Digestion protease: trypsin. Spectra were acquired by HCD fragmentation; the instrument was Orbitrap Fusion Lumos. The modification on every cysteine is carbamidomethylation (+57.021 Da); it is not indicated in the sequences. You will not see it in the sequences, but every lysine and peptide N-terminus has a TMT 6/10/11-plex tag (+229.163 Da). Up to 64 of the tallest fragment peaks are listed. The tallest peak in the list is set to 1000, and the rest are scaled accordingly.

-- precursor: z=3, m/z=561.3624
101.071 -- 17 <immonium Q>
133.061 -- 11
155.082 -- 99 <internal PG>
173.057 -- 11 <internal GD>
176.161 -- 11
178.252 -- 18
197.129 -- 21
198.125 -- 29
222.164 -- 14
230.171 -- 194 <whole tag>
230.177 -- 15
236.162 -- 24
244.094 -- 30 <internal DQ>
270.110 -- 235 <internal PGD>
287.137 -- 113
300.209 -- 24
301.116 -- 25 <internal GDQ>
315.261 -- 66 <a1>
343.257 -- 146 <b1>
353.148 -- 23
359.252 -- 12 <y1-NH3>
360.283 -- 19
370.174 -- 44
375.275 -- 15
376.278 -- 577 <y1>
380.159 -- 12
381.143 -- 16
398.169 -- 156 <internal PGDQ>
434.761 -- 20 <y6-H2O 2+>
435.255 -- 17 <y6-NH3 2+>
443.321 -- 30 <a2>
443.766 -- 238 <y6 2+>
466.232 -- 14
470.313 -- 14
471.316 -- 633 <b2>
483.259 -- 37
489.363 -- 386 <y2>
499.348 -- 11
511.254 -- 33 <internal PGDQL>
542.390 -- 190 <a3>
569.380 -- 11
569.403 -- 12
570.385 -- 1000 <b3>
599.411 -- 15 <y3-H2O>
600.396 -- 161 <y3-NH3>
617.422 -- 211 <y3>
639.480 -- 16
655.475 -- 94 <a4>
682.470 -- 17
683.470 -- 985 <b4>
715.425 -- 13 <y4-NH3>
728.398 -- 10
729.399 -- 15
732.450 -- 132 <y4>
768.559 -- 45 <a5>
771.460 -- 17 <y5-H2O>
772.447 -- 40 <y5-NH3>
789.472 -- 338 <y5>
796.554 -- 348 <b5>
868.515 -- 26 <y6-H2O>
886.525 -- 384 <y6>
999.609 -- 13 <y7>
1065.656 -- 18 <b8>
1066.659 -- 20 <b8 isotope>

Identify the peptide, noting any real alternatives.
IQVLLPGDQLK (99%)

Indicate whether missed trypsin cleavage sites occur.
Missed sites: 0.

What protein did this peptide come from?
Protein-arginine kinase (mcsB, B8G1T2), residues 124 to 134.